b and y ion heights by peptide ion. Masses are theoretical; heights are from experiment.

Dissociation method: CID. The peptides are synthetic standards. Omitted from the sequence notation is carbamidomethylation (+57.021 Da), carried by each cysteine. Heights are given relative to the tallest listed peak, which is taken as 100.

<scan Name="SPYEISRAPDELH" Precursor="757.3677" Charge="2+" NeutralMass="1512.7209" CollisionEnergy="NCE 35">
<mass>269.161 341.164 348.155 398.203 417.211 452.730 462.730 477.198 501.256 513.230 519.272 558.770 583.794 590.282 610.283 623.291 665.325 677.314 679.833 681.320 713.852 833.415 837.421 904.452 924.453 1001.505 1037.537 1116.532 1166.580 1245.575 1329.643 1358.659 1426.696</mass>
<h>10 1 3 11 1 1 1 11 1 3 2 1 5 7 30 13 28 2 11 20 10 27 12 43 30 3 19 51 11 43 5 100 1</h>
<ion>"y2" "y6^2" "b3" "y3" "b7^2" "b8^2" "y8^2" "b4" "b9^2" "y4" "y9^2" "b10^2" "y10^2" "b5" "y5" "b11^2" "y11^2" "b6" "b12^2" "y6" "y12^2" "b7" "y7" "b8" "y8" "b9" "y9" "b10" "y10" "b11" "y11" "b12" "y12"</ion>
</scan>

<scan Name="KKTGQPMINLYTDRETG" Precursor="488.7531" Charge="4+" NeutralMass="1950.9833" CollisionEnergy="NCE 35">
<mass>139.094 177.087 208.137 214.131 257.197 272.166 289.132 306.130 320.692 339.656 358.245 371.215 386.213 415.266 421.188 425.569 442.755 462.231 477.730 497.594 499.776 534.751 543.325 549.628 556.318 577.258 591.293 592.642 608.637 626.324 637.850 640.378 678.305 688.374 705.340 769.369 771.418 841.369 848.404 884.502 888.459 912.451 938.983 954.453 998.545</mass>
<h>1 1 1 1 1 3 1 1 1 15 1 11 5 3 14 42 10 5 5 1 25 1 7 4 100 15 2 24 4 11 29 1 71 4 1 1 1 5 3 1 1 1 1 1 1</h>
<ion>"b4^3" "y2" "b4^2" "b6^3" "b2" "b5^2" "y5^2" "y3" "b6^2" "y6^2" "b3" "b10^3" "b7^2" "b4" "y7^2" "b11^3" "b8^2" "y4" "y8^2" "b13^3" "b9^2" "y9^2" "b5" "b14^3" "b10^2" "y5" "y10^2" "b15^3" "y16^3" "b16^3" "b11^2" "b6" "y6" "b12^2" "y12^2" "y13^2" "b7" "y7" "y15^2" "b8" "b15^2" "y16^2" "b16^2" "y8" "b9"</ion>
</scan>

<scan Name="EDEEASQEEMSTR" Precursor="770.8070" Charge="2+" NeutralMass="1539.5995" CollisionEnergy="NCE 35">
<mass>245.077 276.167 363.199 374.119 484.211 494.239 503.162 519.730 574.199 584.251 623.282 648.772 661.231 706.286 752.324 789.290 880.383 918.332 967.415 1038.452 1047.375 1167.495 1178.415 1265.447 1366.495 1411.564</mass>
<h>1 2 14 2 1 15 2 2 6 17 15 5 5 8 100 2 12 3 33 18 6 6 8 3 2 1</h>
<ion>"b2" "y2" "y3" "b3" "y8^2" "y4" "b4" "y9^2" "b5" "y10^2" "y5" "y11^2" "b6" "y12^2" "y6" "b7" "y7" "b8" "y8" "y9" "b9" "y10" "b10" "b11" "b12" "y12"</ion>
</scan>

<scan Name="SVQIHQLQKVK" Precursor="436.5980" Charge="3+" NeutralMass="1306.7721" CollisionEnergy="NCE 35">
<mass>123.594 147.113 187.108 187.642 251.671 283.158 403.730 428.250 440.772 467.759 502.335 531.806 561.343 565.309 581.341 610.877 615.419 693.368 743.477 806.452 880.536 934.510 993.620 1062.605</mass>
<h>1 1 40 40 1 1 1 1 7 1 6 1 100 2 4 6 3 1 3 1 2 1 1 1</h>
<ion>"y2^2" "y1" "b2" "y3^2" "y4^2" "b5^2" "b7^2" "b4" "y7^2" "b8^2" "y4" "b9^2" "y9^2" "b5" "b10^2" "y10^2" "y5" "b6" "y6" "b7" "y7" "b8" "y8" "b9"</ion>
</scan>

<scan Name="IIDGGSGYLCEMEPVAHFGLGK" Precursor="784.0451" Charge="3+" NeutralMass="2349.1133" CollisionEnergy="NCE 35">
<mass>227.175 261.158 317.218 342.202 365.206 374.240 399.224 456.245 463.266 521.308 527.788 543.277 593.308 600.299 657.829 658.367 729.404 737.844 763.362 794.387 828.473 875.918 876.446 904.429 915.413 925.525 947.945 976.456 1004.966 1017.458 1036.477 1054.568 1062.480 1074.000 1102.511 1119.022 1165.519 1185.609 1296.560 1314.651 1425.603 1474.682 1587.766 1621.724 1692.761 1807.851</mass>
<h>1 1 1 1 1 1 1 1 1 1 1 1 1 1 2 1 2 3 1 2 1 1 2 4 1 3 3 7 14 1 1 5 100 1 1 5 1 1 1 1 1 1 1 1 1 1</h>
<ion>"b2" "y5^2" "y3" "b3" "y7^2" "y4" "b4" "b5" "y9^2" "y5" "y10^2" "b6" "y11^2" "b7" "y12^2" "y6" "y7" "y13^2" "b8" "y14^2" "y8" "y15^2" "b9" "y16^2" "b17^2" "y9" "y17^2" "y18^2" "y19^2" "b19^2" "b10" "y10" "y20^2" "b20^2" "b21^2" "y21^2" "b11" "y11" "b12" "y12" "b13" "y13" "y14" "b15" "b16" "y16"</ion>
</scan>

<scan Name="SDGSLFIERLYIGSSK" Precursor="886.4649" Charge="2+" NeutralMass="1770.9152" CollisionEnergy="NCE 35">
<mass>260.088 321.177 347.120 378.198 460.204 462.269 491.282 503.254 583.332 607.272 641.327 654.346 656.867 697.869 713.409 720.356 726.380 756.925 767.430 785.435 813.412 849.399 923.531 1005.500 1052.573 1118.584 1165.658 1281.647 1312.726 1394.731 1425.810 1451.753 1512.842 1538.785 1625.817</mass>
<h>1 2 1 10 1 1 8 1 1 1 1 6 5 1 4 1 1 4 5 100 2 1 9 5 10 7 11 16 8 22 1 5 1 5 3</h>
<ion>"b3" "y3" "b4" "y4" "b5" "y8^2" "y5" "b9^2" "y10^2" "b6" "b11^2" "y6" "y11^2" "b12^2" "y12^2" "b7" "b13^2" "y13^2" "y7" "y14^2" "b15^2" "b8" "y8" "b9" "y9" "b10" "y10" "b11" "y11" "b12" "y12" "b13" "y13" "b14" "b15"</ion>
</scan>

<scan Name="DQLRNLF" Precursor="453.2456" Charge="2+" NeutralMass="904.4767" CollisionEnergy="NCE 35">
<mass>166.086 244.093 257.143 275.161 279.170 314.164 331.703 357.177 370.706 393.213 395.732 513.278 549.314 627.321 662.398 740.405 790.457</mass>
<h>50 26 1 1 5 3 1 59 43 6 5 9 27 13 47 100 1</h>
<ion>"y1" "b2" "b4^2" "y4^2" "y2" "b5^2" "y5^2" "b3" "b6^2" "y3" "y6^2" "b4" "y4" "b5" "y5" "b6" "y6"</ion>
</scan>

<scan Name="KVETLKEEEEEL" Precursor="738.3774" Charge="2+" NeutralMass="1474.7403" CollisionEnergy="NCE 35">
<mass>228.171 261.145 350.224 357.213 390.187 414.745 453.209 458.261 479.266 519.230 543.787 560.274 571.345 608.309 624.796 648.272 672.830 674.330 699.440 777.315 828.483 905.410 957.525 1018.494 1086.568 1119.542 1215.610 1248.584 1344.653 1347.653</mass>
<h>3 2 1 11 2 1 1 5 2 2 11 1 44 14 1 3 100 4 24 5 13 32 23 11 26 22 27 35 2 24</h>
<ion>"b2" "y2" "b6^2" "b3" "y3" "b7^2" "y7^2" "b4" "b8^2" "y4" "b9^2" "y9^2" "b5" "b10^2" "y10^2" "y5" "b11^2" "y11^2" "b6" "y6" "b7" "y7" "b8" "y8" "b9" "y9" "b10" "y10" "b11" "y11"</ion>
</scan>

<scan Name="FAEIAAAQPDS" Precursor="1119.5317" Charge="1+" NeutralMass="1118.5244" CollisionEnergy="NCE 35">
<mass>318.130 348.155 446.188 461.239 517.225 532.277 588.262 603.314 659.299 674.351 772.384 802.409 899.462 901.426 972.463 1014.489</mass>
<h>1 1 4 3 1 3 4 15 4 33 2 100 3 3 1 18</h>
<ion>"y3" "b3" "y4" "b4" "y5" "b5" "y6" "b6" "y7" "b7" "y8" "b8" "b9" "y9" "y10" "b10"</ion>
</scan>

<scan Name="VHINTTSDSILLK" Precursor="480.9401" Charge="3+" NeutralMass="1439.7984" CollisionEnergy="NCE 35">
<mass>147.113 187.144 237.135 260.197 283.158 287.202 333.682 344.716 350.219 373.281 377.198 388.232 434.712 438.755 464.262 486.365 489.279 534.770 546.301 565.309 573.397 591.312 647.854 666.357 671.372 688.424 753.389 775.456 868.416 876.504 955.448 1068.532 1181.616</mass>
<h>2 1 3 6 2 1 55 4 3 6 5 32 10 7 4 2 1 5 1 12 9 11 20 16 1 26 2 100 1 2 1 1 1</h>
<ion>"y1" "y3^2" "b2" "y2" "b5^2" "y5^2" "b6^2" "y6^2" "b3" "y3" "b7^2" "y7^2" "b8^2" "y8^2" "b4" "y4" "y9^2" "b10^2" "y10^2" "b5" "y5" "b11^2" "b12^2" "b6" "y12^2" "y6" "b7" "y7" "b8" "y8" "b9" "b10" "b11"</ion>
</scan>

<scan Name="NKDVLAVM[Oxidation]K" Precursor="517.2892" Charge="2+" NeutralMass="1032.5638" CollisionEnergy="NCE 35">
<mass>147.113 229.124 243.145 285.666 289.173 294.148 321.184 338.707 358.172 370.719 393.217 444.236 457.241 460.268 464.254 570.325 577.338 641.362 676.406 740.430 791.433 887.466 919.528</mass>
<h>1 1 18 1 1 11 1 1 17 2 10 5 18 23 28 11 33 9 42 12 100 10 1</h>
<ion>"y1" "b4^2" "b2" "b5^2" "y5^2" "y2" "b6^2" "y6^2" "b3" "b7^2" "y3" "b8^2" "b4" "y8^2" "y4" "b5" "y5" "b6" "y6" "b7" "y7" "b8" "y8"</ion>
</scan>

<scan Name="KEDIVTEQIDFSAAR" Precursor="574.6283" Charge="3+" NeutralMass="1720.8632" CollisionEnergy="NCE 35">
<mass>175.119 187.090 246.156 258.145 276.150 293.166 317.193 333.664 343.690 373.172 390.206 404.225 408.211 454.235 472.240 486.256 518.757 528.782 551.294 569.280 585.324 586.296 618.815 659.830 666.321 675.357 686.372 703.346 738.864 774.383 779.405 815.415 907.463 943.473 1036.506 1056.557 1137.553 1171.584 1236.622 1318.652 1349.706 1464.733</mass>
<h>10 1 5 6 8 2 15 2 2 3 9 30 7 18 31 25 11 40 50 1 32 32 8 16 100 7 16 23 13 10 31 13 12 30 1 4 1 1 1 1 1 1</h>
<ion>"y1" "b3^2" "y2" "b2" "y5^2" "b5^2" "y3" "y6^2" "b6^2" "b3" "y7^2" "y4" "b7^2" "y8^2" "b8^2" "b4" "y9^2" "b9^2" "y5" "y10^2" "b5" "b10^2" "y11^2" "b11^2" "y6" "y12^2" "b6" "b12^2" "b13^2" "b14^2" "y7" "b7" "y8" "b8" "y9" "b9" "y10" "b10" "y11" "b11" "y12" "y13"</ion>
</scan>